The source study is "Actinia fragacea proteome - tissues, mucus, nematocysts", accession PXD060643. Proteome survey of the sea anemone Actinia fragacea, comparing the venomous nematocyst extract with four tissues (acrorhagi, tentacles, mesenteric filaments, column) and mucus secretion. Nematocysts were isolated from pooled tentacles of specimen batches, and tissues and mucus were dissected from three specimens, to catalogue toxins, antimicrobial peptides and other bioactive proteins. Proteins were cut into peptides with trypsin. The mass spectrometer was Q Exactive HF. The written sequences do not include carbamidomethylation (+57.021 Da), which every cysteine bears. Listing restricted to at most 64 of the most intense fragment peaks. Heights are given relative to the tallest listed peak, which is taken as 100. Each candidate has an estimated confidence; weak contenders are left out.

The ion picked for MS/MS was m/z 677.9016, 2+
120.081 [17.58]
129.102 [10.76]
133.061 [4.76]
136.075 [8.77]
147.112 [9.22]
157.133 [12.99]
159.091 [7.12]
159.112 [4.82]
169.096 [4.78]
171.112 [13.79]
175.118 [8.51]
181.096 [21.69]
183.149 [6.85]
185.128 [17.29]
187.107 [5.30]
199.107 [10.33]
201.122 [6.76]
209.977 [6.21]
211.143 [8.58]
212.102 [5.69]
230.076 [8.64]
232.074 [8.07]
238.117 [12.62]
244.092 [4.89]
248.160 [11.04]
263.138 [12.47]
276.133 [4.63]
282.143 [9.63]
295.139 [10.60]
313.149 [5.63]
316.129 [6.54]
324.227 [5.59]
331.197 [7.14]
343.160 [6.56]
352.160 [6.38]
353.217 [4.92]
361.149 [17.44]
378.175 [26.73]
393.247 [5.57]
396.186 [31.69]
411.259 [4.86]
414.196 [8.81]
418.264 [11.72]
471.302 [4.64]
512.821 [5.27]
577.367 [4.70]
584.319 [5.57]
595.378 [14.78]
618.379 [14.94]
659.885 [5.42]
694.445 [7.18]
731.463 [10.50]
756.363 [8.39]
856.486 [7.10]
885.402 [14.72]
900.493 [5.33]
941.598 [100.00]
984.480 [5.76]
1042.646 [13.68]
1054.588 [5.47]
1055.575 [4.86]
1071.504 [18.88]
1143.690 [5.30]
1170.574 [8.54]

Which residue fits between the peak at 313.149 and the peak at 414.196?
The match is threonine (T): gap 101.047, residue mass 101.048.

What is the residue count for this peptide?
Its length is 14 residues.

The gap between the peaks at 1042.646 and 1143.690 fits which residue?
The difference is 101.044, which corresponds to threonine (T), residue mass 101.048.

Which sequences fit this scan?
GGPTTPLISIAVTK
Reliability: 0.99
Runners-up: none

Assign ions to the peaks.
m/z 129.102: y1-H2O
m/z 147.112: y1
m/z 212.102: b3
m/z 248.160: y2
m/z 295.139: b4-H2O
m/z 313.149: b4
m/z 324.227: PLI internal
m/z 396.186: b5-H2O
m/z 411.259: PLIS internal
m/z 414.196: b5
m/z 418.264: y4
m/z 471.302: y9(2+)
m/z 512.821: y10-H2O(2+)
m/z 595.378: PLISIA internal
m/z 618.379: y6
m/z 731.463: y7
m/z 941.598: y9
m/z 1042.646: y10
m/z 1143.690: y11

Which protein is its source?
aldehyde dehydrogenase (NAD(+)) (LOC116299278, A0A6P8I715, Actinia tenebrosa), residues 222 to 235.

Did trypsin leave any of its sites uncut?
No.

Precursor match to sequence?
The mass error is +1.4 ppm, as the calculated m/z is 677.9007.